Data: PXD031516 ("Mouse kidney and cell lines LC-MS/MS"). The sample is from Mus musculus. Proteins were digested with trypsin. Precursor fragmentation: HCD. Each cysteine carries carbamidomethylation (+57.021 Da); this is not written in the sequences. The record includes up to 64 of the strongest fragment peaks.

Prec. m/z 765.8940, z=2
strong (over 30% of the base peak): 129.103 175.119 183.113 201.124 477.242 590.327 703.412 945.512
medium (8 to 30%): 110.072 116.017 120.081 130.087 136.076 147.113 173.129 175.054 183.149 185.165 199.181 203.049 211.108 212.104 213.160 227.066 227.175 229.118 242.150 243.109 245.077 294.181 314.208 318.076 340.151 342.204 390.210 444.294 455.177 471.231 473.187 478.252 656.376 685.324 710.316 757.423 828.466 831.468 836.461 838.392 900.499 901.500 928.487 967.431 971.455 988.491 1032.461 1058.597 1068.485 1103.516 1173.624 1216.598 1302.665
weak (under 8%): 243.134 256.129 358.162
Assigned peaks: 175.119 -> y1 +R, 390.210 -> y3 +SQ, 477.242 -> y4 +S, 590.327 -> y5 +L, 703.412 -> y6 +L, 831.468 -> y7 +Q, 945.512 -> y8 +N, 1058.597 -> y9 +L, 1173.624 -> y10 +D, 1302.665 -> y11 +E, 229.118 -> b2 +EV, 358.162 -> b3 +E, 473.187 -> b4 +D, 928.487 -> y8-NH3, 211.108 -> b2-H2O, 340.151 -> b3-H2O, 455.177 -> b4-H2O, 201.124 -> a2, 199.181 -> int. LL-CO, 227.066 -> int. ED-H2O, 227.175 -> int. LL, 242.150 -> int. QL, 243.109 -> int. NQ, 245.077 -> int. ED, 314.208 -> int. LLS
Top hit: EVEDLNQLLSSQR
Match confidence: 99%
Mods: none
Molecular formula: C63H107N19O25
Monoisotopic mass: 1529.7686 Da
Error: +3.2 ppm
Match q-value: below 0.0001
Neutral mass: 1529.773 Da
Order taken from the database: E1-V2, S11-Q12